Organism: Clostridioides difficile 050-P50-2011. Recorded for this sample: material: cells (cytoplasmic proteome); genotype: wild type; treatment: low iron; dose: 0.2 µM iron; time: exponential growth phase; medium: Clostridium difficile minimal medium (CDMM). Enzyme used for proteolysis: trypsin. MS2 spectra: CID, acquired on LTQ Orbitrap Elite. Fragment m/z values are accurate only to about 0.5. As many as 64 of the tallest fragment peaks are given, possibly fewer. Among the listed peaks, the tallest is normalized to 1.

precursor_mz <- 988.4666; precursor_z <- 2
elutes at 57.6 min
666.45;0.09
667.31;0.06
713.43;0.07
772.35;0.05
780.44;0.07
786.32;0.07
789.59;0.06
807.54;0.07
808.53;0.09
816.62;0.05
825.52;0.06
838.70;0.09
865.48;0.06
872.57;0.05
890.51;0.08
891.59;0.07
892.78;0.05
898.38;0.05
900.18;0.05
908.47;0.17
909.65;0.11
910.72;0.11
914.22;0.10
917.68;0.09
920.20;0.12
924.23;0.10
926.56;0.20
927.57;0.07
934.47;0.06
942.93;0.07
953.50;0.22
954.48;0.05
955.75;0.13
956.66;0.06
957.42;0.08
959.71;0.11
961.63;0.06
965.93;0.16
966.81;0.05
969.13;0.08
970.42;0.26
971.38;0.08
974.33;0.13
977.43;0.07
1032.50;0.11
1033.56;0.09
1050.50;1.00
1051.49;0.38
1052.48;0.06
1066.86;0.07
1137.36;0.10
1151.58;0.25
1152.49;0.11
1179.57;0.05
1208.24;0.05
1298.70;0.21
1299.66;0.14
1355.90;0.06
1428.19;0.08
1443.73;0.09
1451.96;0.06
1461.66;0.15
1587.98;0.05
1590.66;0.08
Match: LTTAQYFTPN(deam)GDYINEK (weak); or LTTAQYFTPNGDYIN(deam)EK (very weak)
Measured neutral mass: 1974.919 Da
Fragment matches (first sequence): 666.45 = y5, 807.54 = b7-18, 808.53 = b7-17, 825.52 = b7, 908.47 = b8-18, 909.65 = b8-18 13C, 926.56 = b8, 927.57 = b8 13C, 953.50 = y8, 954.48 = y8 13C, 1032.50 = y9-18, 1050.50 = y9, 1051.49 = y9 13C, 1151.58 = y10, 1152.49 = y10 13C, 1298.70 = y11, 1299.66 = y11 13C, 1443.73 = y12-18, 1461.66 = y12